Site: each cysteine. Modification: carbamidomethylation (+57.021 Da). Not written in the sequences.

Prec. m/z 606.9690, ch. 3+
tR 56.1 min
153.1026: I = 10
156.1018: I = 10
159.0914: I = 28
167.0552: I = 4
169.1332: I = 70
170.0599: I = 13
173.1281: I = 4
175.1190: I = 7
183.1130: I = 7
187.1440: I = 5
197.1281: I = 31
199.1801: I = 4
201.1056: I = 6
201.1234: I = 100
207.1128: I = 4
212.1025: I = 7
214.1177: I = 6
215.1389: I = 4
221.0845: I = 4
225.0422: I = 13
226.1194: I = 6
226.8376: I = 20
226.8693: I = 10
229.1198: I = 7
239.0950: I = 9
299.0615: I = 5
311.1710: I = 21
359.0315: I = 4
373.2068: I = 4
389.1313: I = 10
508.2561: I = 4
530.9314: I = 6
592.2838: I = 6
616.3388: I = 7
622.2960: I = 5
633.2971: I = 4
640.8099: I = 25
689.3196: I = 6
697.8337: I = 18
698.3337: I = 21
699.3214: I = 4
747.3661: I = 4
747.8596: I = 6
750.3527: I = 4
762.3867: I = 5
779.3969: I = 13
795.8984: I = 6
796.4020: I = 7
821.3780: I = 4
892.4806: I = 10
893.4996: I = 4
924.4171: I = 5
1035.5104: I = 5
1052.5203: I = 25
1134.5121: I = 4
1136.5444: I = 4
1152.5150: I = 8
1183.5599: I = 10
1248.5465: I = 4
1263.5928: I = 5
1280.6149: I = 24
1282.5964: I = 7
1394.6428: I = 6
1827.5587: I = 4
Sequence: DIPVNPMCIYRSPEK, 99%
Mods: only the fixed ones
Elemental formula: C79H127N21O24S2
Share of listed intensity explained: 66%
Order taken from the database: D1-I2, R11-S12, P13-K15
Marked peaks: [(169.13, "internal PV-28"), (197.13, "internal PV"), (201.12, "a(2)"), (212.10, "internal NP"), (214.12, "internal VN"), (229.12, "b(2)"), (311.17, "internal PVN"), (373.21, "y(3)"), (389.13, "internal PMC"), (530.93, "y(13)^3+"), (592.28, "y(9)^2+"), (616.34, "y(5)"), (640.81, "y(10)^2+"), (689.32, "y(11)-17^2+"), (697.83, "y(11)^2+"), (698.33, "y(11)^2+ M+1"), (747.37, "y(12)^2+"), (750.35, "b(7)-17"), (762.39, "y(6)-17"), (779.40, "y(6)"), (795.90, "y(13)^2+"), (796.40, "y(13)^2+ M+1"), (821.38, "internal PMCIYR"), (892.48, "y(7)"), (1035.51, "y(8)-17"), (1052.52, "y(8)"), (1183.56, "y(9)"), (1263.59, "y(10)-17"), (1280.61, "y(10)"), (1394.64, "y(11)")]

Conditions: The specimen is from Equus caballus. The digesting enzyme was trypsin. Fragmentation type: HCD.